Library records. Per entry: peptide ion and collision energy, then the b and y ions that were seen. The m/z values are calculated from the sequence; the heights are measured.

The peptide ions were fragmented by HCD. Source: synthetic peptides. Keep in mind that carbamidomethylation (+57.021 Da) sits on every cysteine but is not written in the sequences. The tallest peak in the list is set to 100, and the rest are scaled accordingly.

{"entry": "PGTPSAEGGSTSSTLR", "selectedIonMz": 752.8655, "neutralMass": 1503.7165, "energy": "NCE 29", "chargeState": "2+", "msms": [[155.081, 21, "b2"], [175.119, 8, "y1"], [256.129, 44, "b3"], [440.214, 2, "b5"], [511.251, 5, "b6"], [563.315, 5, "y5"], [625.305, 100, "y13++"], [640.294, 10, "b7"], [664.362, 7, "y6"], [675.828, 18, "y14++"], [751.394, 7, "y7"], [808.416, 15, "y8"], [865.437, 57, "y9"], [994.480, 33, "y10"], [1065.517, 22, "y11"], [1152.549, 18, "y12"], [1249.602, 61, "y13"], [1407.671, 6, "y15"]]}

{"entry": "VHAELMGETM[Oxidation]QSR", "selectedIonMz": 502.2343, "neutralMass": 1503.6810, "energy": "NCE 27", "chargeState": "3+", "msms": [[175.119, 9, "y1"], [237.135, 32, "b2"], [262.151, 21, "y2"], [269.126, 8, "y4++"], [308.172, 11, "b3"], [319.650, 39, "y5++"], [369.684, 3, "b7++"], [390.210, 39, "y3"], [412.682, 4, "y7++"], [434.205, 2, "b8++"], [437.214, 27, "b4"], [478.202, 4, "y8++"], [484.729, 4, "b9++"], [537.245, 36, "y4"], [550.298, 100, "b5"], [638.293, 58, "y5"], [681.339, 36, "b6"], [738.360, 31, "b7"], [767.335, 8, "y6"], [824.357, 45, "y7"], [867.403, 26, "b8"], [968.451, 2, "b9"]]}

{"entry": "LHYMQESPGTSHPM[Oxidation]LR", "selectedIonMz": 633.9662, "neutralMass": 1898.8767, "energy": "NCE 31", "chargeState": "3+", "msms": [[175.119, 6, "y1"], [251.150, 100, "b2"], [266.649, 2, "y4++"], [273.131, 5, "b4++"], [335.179, 4, "y5++"], [378.695, 2, "y6++"], [414.214, 42, "b3"], [429.219, 2, "y7++"], [506.256, 33, "y9++"], [532.291, 48, "y4"], [545.254, 6, "b4"], [549.772, 14, "y10++"], [614.293, 7, "y11++"], [669.350, 14, "y5"], [673.313, 6, "b5"], [678.322, 9, "y12++"], [684.804, 2, "b12++"], [743.842, 19, "y13++"], [756.382, 11, "y6"], [802.355, 7, "b6"], [825.374, 27, "y14++"], [857.430, 3, "y7"], [889.387, 10, "b7"], [914.451, 8, "y8"], [1011.504, 39, "y9"], [1098.536, 13, "y10"], [1227.579, 7, "y11"], [1231.541, 1, "b11"], [1355.637, 1, "y12"]]}

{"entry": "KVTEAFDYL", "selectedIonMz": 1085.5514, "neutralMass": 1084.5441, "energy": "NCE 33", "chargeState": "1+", "msms": [[228.171, 19, "b2"], [295.165, 22, "y2"], [329.218, 23, "b3"], [458.261, 35, "b4"], [529.298, 61, "b5"], [676.366, 47, "b6"], [791.393, 100, "b7"], [954.457, 30, "b8"]]}

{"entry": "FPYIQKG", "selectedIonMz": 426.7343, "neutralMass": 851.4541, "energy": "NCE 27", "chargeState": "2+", "msms": [[204.134, 11, "y2"], [245.128, 9, "b2"], [304.674, 1, "y5++"], [332.193, 10, "y3"], [353.200, 100, "y6++"], [408.192, 4, "b3"], [445.277, 17, "y4"], [521.276, 3, "b4"], [608.340, 33, "y5"], [649.334, 2, "b5"], [705.393, 25, "y6"]]}

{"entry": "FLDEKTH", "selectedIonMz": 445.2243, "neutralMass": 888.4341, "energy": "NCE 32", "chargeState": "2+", "msms": [[156.077, 45, "y1"], [257.124, 51, "y2"], [261.160, 12, "b2"], [315.148, 6, "y5++"], [371.690, 17, "y6++"], [376.187, 4, "b3"], [385.219, 15, "y3"], [514.262, 23, "y4"], [629.289, 100, "y5"], [742.373, 32, "y6"]]}

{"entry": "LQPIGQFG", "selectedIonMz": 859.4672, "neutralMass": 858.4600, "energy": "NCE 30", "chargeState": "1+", "msms": [[223.108, 11, "y2"], [242.150, 36, "b2"], [339.203, 10, "b3"], [351.166, 3, "y3"], [408.188, 7, "y4"], [452.287, 3, "b4"], [509.308, 4, "b5"], [521.272, 5, "y5"], [618.325, 100, "y6"], [637.367, 4, "b6"], [746.383, 1, "y7"], [784.435, 3, "b7"]]}

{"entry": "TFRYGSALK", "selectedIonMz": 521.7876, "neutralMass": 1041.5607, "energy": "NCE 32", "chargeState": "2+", "msms": [[147.113, 69, "y1"], [249.123, 3, "b2"], [260.197, 19, "y2"], [331.234, 3, "y3"], [356.674, 1, "b6++"], [392.193, 5, "b7++"], [397.730, 1, "y7++"], [405.224, 6, "b3"], [418.266, 2, "y4"], [448.735, 2, "b8++"], [471.264, 2, "y8++"], [475.287, 3, "y5"], [568.288, 1, "b4"], [625.309, 2, "b5"], [638.351, 7, "y6"], [712.341, 13, "b6"], [783.378, 100, "b7"], [794.452, 5, "y7"], [896.462, 67, "b8"], [941.520, 1, "y8"]]}

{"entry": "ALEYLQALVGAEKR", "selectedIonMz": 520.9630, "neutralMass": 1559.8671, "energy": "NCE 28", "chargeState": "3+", "msms": [[175.119, 4, "y1"], [185.128, 35, "b2"], [280.661, 1, "y5++"], [303.214, 5, "y2"], [314.171, 8, "b3"], [330.195, 3, "y6++"], [386.737, 1, "y7++"], [422.256, 6, "y8++"], [432.257, 2, "y3"], [486.285, 16, "y9++"], [503.294, 3, "y4"], [542.827, 24, "y10++"], [560.315, 31, "y5"], [590.318, 2, "b5"], [624.359, 46, "y11++"], [659.383, 18, "y6"], [688.880, 100, "y12++"], [718.377, 3, "b6"], [745.422, 6, "y13++"], [772.468, 11, "y7"], [789.414, 2, "b7"], [843.505, 15, "y8"], [971.563, 7, "y9"], [1084.647, 2, "y10"]]}

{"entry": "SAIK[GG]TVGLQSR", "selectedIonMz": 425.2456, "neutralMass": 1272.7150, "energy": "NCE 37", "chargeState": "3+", "msms": [[159.076, 18, "b2"], [175.119, 19, "y1"], [262.151, 18, "y2"], [272.160, 2, "b3"], [390.210, 39, "y3"], [503.294, 13, "y4"], [514.298, 2, "b4"], [560.315, 100, "y5"], [615.346, 2, "b5"], [659.383, 29, "y6"], [760.431, 35, "y7"], [1002.569, 5, "y8"]]}